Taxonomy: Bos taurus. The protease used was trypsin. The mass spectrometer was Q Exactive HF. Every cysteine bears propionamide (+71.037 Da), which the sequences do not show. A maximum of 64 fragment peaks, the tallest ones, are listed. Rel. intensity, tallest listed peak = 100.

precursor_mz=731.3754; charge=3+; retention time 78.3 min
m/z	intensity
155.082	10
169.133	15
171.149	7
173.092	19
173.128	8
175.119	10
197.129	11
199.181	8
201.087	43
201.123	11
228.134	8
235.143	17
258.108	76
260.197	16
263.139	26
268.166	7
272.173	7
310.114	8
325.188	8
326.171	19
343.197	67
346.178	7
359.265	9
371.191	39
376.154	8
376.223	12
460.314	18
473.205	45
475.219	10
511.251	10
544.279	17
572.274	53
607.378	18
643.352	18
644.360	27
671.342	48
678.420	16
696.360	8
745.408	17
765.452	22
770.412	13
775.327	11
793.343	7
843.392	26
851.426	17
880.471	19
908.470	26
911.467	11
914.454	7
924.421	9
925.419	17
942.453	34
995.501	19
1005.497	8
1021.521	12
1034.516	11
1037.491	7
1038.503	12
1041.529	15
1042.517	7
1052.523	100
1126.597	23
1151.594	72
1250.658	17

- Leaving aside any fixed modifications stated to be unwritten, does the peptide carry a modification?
  Yes, it bears oxidation on M8.

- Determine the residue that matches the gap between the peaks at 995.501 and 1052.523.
  Gap 57.022: glycine (G), residue mass 57.021.

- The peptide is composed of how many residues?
  It contains 21 residues.

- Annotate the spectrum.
  169.133: internal PV-CO
173.092: a2
173.128: internal TV-CO
197.129: internal PV
201.087: b2
201.123: internal TV
258.108: b3
260.197: y2
268.166: internal GIP
326.171: internal PVE
343.197: a4
346.178: internal M(+15.99)VV
359.265: y3
371.191: b4
376.154: internal VEM(+15.99)
460.314: y4
473.205: internal PVEM(+15.99)
475.219: internal VEM(+15.99)V
572.274: internal PVEM(+15.99)V
607.378: y5
671.342: internal PVEM(+15.99)VV
678.420: y6
696.360: b7
765.452: y7
843.392: b8
880.471: y8
911.467: y17++
942.453: b9
995.501: y9
1034.516: y10-H2O
1041.529: b10
1052.523: y10
1151.594: y11
1250.658: y12

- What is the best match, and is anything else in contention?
  AEGIPVEM(+15.99)VVVGDDSAFTVLK, 99%

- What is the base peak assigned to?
  Peak m/z 1052.523 -> y10: the last 10 residues (GDDSAFTVLK), charge 1+.

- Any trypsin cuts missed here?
  Count: 0.

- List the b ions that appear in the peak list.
  b2, b3, b4, b7, b8, b9 and b10.

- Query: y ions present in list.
  y2, y3, y4, y5, y6, y7, y8, y9, y10, y11, y12 and y17.